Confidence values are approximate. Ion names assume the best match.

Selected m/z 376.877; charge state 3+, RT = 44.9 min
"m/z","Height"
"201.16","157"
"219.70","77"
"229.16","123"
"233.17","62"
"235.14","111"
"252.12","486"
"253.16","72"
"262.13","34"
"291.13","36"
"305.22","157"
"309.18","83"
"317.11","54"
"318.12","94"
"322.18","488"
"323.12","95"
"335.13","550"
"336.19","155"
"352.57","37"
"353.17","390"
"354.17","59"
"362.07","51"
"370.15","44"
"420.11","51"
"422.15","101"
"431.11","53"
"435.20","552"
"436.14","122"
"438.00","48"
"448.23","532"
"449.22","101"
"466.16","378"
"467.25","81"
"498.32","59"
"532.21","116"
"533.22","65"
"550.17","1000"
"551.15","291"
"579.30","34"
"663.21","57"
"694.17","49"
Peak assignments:
322.18: y2+ +FR
435.20: y3+ +L
550.17: y4+ +D
663.21: y5+ +I
252.12: b2+ +NH
353.17: b3+ +T
466.16: b4+ +I
579.30: b5+ +I
694.17: b6+ +D
305.22: y2-NH3+
532.21: y4-H2O+
235.14: b2-NH3+
335.13: b3-H2O+
448.23: b4-H2O+
354.17: b3+ iso1
436.14: y3+ iso1
449.22: b4-H2O+ iso1
467.25: b4+ iso1
551.15: y4+ iso1
Candidate sequences:
#1 NHTIIDLFR	99%
PTMs: none; Formula: C51H81N15O14; Calculated monoisotopic mass: 1127.6087 Da; Matched intensity: 78%; Bond coverage: 6 of 8; Protein match: Plipastatin synthase subunit E (ppsE, O31827); Protein positions: 475-483; Order not fixed by the main ion series: N1-H2, F8-R9

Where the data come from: The sample was obtained from Bacillus subtilis subsp. subtilis NCIB 3610 = ATCC 6051 = DSM 10. Sample details: strain: NCIB 3610; material: pellicle biofilm cells; time: 28 h. Digestion enzyme: trypsin. Fragmentation | HCD. MS2 resolution: low (0.5 m/z tolerance).